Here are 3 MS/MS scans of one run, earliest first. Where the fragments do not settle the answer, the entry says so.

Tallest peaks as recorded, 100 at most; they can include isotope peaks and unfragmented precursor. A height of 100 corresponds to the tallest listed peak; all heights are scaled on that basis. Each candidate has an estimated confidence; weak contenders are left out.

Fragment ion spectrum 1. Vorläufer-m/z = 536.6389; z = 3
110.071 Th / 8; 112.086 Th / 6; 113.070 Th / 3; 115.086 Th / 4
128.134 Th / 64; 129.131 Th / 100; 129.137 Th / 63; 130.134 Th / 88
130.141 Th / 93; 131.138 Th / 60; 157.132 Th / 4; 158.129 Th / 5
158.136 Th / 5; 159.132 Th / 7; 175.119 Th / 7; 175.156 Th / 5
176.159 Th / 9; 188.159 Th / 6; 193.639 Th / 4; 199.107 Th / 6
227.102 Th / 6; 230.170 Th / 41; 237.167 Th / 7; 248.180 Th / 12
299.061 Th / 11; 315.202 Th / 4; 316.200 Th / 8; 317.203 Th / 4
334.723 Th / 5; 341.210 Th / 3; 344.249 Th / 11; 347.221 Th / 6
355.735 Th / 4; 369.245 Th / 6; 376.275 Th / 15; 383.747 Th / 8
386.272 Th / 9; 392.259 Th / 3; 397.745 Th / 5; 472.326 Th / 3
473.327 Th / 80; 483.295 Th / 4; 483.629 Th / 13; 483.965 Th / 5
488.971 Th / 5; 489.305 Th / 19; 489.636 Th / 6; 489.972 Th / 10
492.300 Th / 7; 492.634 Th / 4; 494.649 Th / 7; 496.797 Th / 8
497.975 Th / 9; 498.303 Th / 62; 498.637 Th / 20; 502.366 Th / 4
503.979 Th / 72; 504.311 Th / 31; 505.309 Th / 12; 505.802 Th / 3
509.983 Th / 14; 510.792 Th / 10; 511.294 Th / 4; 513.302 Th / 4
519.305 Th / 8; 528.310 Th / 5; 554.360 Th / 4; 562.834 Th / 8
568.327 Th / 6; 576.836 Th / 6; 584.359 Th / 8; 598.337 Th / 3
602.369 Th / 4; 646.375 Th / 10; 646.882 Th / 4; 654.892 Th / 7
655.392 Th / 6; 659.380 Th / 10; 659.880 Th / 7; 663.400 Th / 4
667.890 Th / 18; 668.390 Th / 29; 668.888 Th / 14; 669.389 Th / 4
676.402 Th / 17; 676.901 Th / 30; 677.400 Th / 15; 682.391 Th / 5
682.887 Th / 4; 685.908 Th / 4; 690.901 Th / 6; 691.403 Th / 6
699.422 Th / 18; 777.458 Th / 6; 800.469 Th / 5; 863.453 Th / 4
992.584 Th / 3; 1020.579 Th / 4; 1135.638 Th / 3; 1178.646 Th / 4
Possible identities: {"[+229.1629]-RVS[+79.9663]RTPEPK[+229.1629]": "95%"}
Mods: a TMT 6/10/11-plex tag on the N-terminus, phosphorylation on S3 and a TMT 6/10/11-plex tag on K9
Chemical formula: C61[13C]8H121N18[15N]2O21P
Monoisotopic mass: 1606.8962 Da
Matched intensity: 56%
Source protein: Serine/arginine repetitive matrix protein 1 (SRRM1, Q8IYB3)
Annotation: immonium R-17 at 112.086, tag reporter at 128.134, tag reporter at 129.131, tag reporter at 129.137, tag reporter at 130.134, tag reporter at 130.141, tag reporter at 131.138, b1^2+ at 193.639, whole tag at 230.170, y2^2+ at 237.167, y4-18^2+ at 341.210, b4-98^2+ at 355.735, y1 at 376.275, b1 at 386.272, y2 at 473.327, precursor-98^3+ at 503.979, precursor-98^3+ 13C at 504.311, y7-98^2+ at 513.302, b7-98^2+ at 519.305, b3-98 at 554.360, y8-98^2+ at 562.834, y3-18 at 584.359, y3 at 602.369, y4-17 at 682.391, y4 at 699.422, y5 at 800.469

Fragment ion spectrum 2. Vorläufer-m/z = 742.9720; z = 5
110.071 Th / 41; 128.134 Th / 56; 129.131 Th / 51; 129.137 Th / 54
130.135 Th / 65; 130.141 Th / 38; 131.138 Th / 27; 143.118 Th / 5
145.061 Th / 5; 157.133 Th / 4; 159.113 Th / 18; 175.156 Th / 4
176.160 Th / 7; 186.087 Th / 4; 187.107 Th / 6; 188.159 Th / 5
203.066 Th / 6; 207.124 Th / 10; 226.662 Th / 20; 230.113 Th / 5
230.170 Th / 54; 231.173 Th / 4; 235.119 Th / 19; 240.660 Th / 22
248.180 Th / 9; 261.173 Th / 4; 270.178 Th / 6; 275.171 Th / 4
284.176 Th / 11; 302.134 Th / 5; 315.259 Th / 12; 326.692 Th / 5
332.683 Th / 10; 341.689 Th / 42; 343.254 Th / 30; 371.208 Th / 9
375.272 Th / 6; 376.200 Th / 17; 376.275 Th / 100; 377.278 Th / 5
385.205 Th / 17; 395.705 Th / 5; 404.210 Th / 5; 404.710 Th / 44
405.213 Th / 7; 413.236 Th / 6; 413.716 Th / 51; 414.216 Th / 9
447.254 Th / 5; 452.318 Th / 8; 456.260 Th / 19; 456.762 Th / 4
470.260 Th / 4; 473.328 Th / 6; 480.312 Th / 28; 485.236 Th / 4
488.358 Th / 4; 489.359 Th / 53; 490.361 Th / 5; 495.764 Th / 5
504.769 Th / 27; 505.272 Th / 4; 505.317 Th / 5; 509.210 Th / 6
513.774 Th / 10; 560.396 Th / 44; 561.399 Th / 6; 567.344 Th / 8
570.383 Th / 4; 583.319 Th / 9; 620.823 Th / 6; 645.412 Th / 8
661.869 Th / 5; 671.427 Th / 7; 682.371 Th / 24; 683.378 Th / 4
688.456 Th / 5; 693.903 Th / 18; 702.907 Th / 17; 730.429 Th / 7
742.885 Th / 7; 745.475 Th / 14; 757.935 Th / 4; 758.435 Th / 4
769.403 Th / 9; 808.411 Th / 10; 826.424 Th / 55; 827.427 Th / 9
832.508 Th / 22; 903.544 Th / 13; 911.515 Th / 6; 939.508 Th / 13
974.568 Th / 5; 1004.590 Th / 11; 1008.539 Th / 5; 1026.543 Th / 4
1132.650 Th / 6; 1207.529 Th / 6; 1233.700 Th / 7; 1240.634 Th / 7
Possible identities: {"[+229.1629]-LHSDSGISVDS[+79.9663]QSLHDQQPHTQTASGQALK[+229.1629]": "50%", "[+229.1629]-LHSDSGISVDSQS[+79.9663]LHDQQPHTQTASGQALK[+229.1629]": "45%"}
Positional isomers that this scan does not fully resolve.
Source protein: Tumor necrosis factor receptor superfamily member 16 (NGFR, P08138)
Annotation (first sequence): immonium H at 110.071, tag reporter at 128.134, tag reporter at 129.131, tag reporter at 129.137, tag reporter at 130.135, tag reporter at 130.141, tag reporter at 131.138, int. SG at 145.061, int. SV-28 at 159.113, int. GQ at 186.087, int. SV at 187.107, int. SD at 203.066, int. PH-28 at 207.124, int. TQ at 230.113, whole tag at 230.170, whole tag 13C at 231.173, int. PH at 235.119, b2^2+ at 240.660, b3-18^2+ at 275.171, b3^2+ at 284.176, int. SVD at 302.134, a1 at 315.259, b4-18^2+ at 332.683, b4^2+ at 341.689, b1 at 343.254, b5-18^2+ at 376.200, y1 at 376.275, y1 13C at 377.278, b5^2+ at 385.205, b6-18^2+ at 404.710, b6-18^2+ 13C at 405.213, b6^2+ at 413.716, b6^2+ 13C at 414.216, a2 at 452.318, b7^2+ at 470.260, b2 at 480.312, y2 at 489.359, y2 13C at 490.361, b8-18^2+ at 504.769, b8-18^2+ 13C at 505.272, int. HDQQ at 509.210, b8^2+ at 513.774, y3 at 560.396, y3 13C at 561.399, b3 at 567.344, b10^2+ at 620.823, y4-17 at 671.427, b4 at 682.371, b4 13C at 683.378, y4 at 688.456, y5 at 745.475, b5 at 769.403, b6-18 at 808.411, b6 at 826.424, b6 13C at 827.427, y6 at 832.508, y7 at 903.544, a7 at 911.515, b7 at 939.508, y8 at 1004.590, b8-18 at 1008.539, b8 at 1026.543, y9 at 1132.650, y10 at 1233.700, b10 at 1240.634

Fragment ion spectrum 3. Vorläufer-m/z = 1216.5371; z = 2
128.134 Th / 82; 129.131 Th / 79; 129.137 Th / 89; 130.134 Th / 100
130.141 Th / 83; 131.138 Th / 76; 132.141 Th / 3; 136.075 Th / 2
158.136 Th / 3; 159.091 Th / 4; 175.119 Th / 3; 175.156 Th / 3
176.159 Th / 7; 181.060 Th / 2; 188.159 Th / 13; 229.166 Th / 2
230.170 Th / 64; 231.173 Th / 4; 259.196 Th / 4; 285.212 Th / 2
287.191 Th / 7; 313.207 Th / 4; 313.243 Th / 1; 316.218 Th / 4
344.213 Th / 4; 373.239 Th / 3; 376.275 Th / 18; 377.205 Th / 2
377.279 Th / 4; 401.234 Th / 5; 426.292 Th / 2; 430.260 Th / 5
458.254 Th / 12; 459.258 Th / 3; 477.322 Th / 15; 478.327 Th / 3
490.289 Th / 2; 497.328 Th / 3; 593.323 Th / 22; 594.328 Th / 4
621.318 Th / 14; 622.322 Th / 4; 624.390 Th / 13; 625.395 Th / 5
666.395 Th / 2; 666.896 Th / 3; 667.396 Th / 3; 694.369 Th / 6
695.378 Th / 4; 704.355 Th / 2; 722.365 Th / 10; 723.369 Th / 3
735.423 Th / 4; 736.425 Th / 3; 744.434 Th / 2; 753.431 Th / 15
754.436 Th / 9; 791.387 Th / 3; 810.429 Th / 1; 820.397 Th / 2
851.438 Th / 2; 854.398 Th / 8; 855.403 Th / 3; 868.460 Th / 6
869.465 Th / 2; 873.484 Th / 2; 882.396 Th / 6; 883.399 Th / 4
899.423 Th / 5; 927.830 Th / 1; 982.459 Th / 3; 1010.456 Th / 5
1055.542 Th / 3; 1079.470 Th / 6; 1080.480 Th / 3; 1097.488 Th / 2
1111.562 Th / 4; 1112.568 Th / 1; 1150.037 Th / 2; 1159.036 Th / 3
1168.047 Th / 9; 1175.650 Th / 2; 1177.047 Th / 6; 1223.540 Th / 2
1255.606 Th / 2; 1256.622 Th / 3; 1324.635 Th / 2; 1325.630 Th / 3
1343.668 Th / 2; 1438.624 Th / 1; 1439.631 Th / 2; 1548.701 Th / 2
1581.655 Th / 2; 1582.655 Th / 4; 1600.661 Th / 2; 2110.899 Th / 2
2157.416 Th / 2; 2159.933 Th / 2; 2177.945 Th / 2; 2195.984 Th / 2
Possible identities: {"[+229.1629]-GGGGYTC[+57.0215]QSGS[+79.9663]GWDEFTK[+229.1629]": "55%", "[+229.1629]-GGGGYTC[+57.0215]QS[+79.9663]GSGWDEFTK[+229.1629]": "40%"}
Positional isomers that this scan does not fully resolve.
Source protein: Desmoplakin (DSP, P15924)
Annotation (first sequence): tag reporter at 128.134, tag reporter at 129.131, tag reporter at 129.137, tag reporter at 130.134, tag reporter at 130.141, tag reporter at 131.138, tag reporter 13C at 132.141, immonium Y at 136.075, immonium W at 159.091, whole tag at 230.170, whole tag 13C at 231.173, a1 at 259.196, b1 at 287.191, a2 at 316.218, b2 at 344.213, a3 at 373.239, y1 at 376.275, y1 13C at 377.279, b3 at 401.234, a4 at 430.260, b4 at 458.254, b4 13C at 459.258, y2 at 477.322, y2 13C at 478.327, a5 at 593.323, a5 13C at 594.328, b5 at 621.318, b5 13C at 622.322, y3 at 624.390, y3 13C at 625.395, a6 at 694.369, a6 13C at 695.378, b6-18 at 704.355, b6 at 722.365, b6 13C at 723.369, y4-18 at 735.423, y4-18 13C at 736.425, y4 at 753.431, y4 13C at 754.436, y5-17 at 851.438, a7 at 854.398, a7 13C at 855.403, y5 at 868.460, y5 13C at 869.465, b7 at 882.396, b7 13C at 883.399, a8 at 982.459, b8 at 1010.456, b9-18 at 1079.470, b9-18 13C at 1080.480, b9 at 1097.488, y7 at 1111.562, y7 13C at 1112.568, y10-98 at 1324.635, b14-98 at 1581.655, b14-98 13C at 1582.655

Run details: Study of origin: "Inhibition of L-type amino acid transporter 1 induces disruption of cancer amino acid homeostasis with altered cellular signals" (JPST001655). Species of origin: Homo sapiens. Sample conditions: material: biliary tract cancer cells; strain: KKU-213; time: 30 min; extract: Fe(III)-IMAC phosphopeptide enrichment. Enzyme: trypsin. Instrument | Q Exactive.